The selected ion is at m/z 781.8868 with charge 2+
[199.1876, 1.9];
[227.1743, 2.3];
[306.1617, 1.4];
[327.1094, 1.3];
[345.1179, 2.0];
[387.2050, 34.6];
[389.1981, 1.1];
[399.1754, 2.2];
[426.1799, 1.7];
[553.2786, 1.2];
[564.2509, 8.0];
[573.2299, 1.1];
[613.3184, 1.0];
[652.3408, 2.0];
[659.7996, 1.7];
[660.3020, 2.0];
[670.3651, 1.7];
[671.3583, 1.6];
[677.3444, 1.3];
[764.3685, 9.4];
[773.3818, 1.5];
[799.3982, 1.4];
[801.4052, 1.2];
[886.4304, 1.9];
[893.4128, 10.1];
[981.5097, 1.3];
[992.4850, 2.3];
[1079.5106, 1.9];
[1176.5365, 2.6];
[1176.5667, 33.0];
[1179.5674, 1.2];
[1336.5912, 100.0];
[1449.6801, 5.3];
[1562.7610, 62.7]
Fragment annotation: {"b2": 227.1743, "y2": 306.1617, "b3": 387.2050, "b5-H2O": 553.2786, "y5": 564.2509, "int. PSVESI": 613.3184, "b6-H2O": 652.3408, "y12-H2O²⁺": 659.7996, "y12-H2O²⁺ isotope": 660.3020, "b6": 670.3651, "y6": 677.3444, "y7": 764.3685, "precursor-NH3²⁺": 773.3818, "b7": 799.3982, "b8": 886.4304, "y8": 893.4128, "b9-H2O": 981.5097, "y9": 992.4850, "y10": 1079.5106, "y11": 1176.5667, "y12": 1336.5912, "y13": 1449.6801, "precursor": 1562.7610}
Top hit: IIC[Carbamidomethyl]PSVESISNGMR
Confidence: near certain, 99%
Alternative assignments: n/a
Chemical formula: C64H111N19O22S2
Precursor error: -0.1 ppm
Intensity explained: 94%
Backbone bonds with an ion: 10 of 13
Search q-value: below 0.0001
From protein: Serine/threonine-protein kinase ENV7 (ENV7, Q12003)
Location: 71-84
Protein's organism: Saccharomyces cerevisiae
Neutral mass: 1561.759 Da
Residues whose order the peaks leave open: S10-G12, M13-R14

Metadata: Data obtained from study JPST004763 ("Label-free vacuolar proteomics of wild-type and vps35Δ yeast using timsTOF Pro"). Origin (species): Saccharomyces cerevisiae. Isolated vacuoles digested with the iST kit; label-free DDA-PASEF on a timsTOF Pro; searched against UniProt yeast with PEAKS Studio X at 1% FDR. The sample: strain: BY4741; material: isolated vacuoles; genotype: vps35 deletion; time: stationary phase. Proteolytic enzyme: trypsin. Measurements were performed with timsTOF Pro as the instrument.